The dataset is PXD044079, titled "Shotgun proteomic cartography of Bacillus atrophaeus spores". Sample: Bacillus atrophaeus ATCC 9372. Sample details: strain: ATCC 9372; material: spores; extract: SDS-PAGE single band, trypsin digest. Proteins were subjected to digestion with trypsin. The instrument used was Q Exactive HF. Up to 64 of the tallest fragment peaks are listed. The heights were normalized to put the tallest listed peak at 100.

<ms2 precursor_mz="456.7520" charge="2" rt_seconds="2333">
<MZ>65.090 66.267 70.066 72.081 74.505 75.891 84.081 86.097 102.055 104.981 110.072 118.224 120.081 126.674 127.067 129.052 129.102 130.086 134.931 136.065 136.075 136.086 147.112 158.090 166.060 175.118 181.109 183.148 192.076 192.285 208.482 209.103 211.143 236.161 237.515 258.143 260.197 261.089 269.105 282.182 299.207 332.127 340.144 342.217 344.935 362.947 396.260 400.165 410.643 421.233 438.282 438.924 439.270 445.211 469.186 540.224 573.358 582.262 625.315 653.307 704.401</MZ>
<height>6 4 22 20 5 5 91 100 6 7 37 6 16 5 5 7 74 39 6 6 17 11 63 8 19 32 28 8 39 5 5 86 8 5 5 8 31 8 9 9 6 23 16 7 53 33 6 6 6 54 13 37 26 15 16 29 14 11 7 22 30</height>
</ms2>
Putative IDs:
1) AHMEALLK, confident, 99%
Molecular formula: C40H69N11O11S; Calculated monoisotopic mass: 911.4899 Da; Explained intensity: 61%; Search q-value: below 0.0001; Source protein: Thiol oxidation management factor putative acetyltransferase (BATR1942_03385, A0ABN3Z6Q2); Residues: 20-27; Species: Bacillus atrophaeus
Peak identities: 84.081 [imm. K-NH3] | 86.097 [imm. L/I] | 102.055 [imm. E] | 110.072 [imm. H] | 129.102 [y1-H2O] | 130.086 [y1-NH3] | 147.112 [y1] | 181.109 [a2] | 209.103 [b2] | 260.197 [y2] | 261.089 [int. ME] | 269.105 [int. HM] | 332.127 [int. MEA] | 340.144 [b3] | 421.233 [y7^2] | 445.211 [int. MEAL] | 469.186 [b4] | 540.224 [b5] | 573.358 [y5] | 625.315 [a6] | 653.307 [b6] | 704.401 [y6]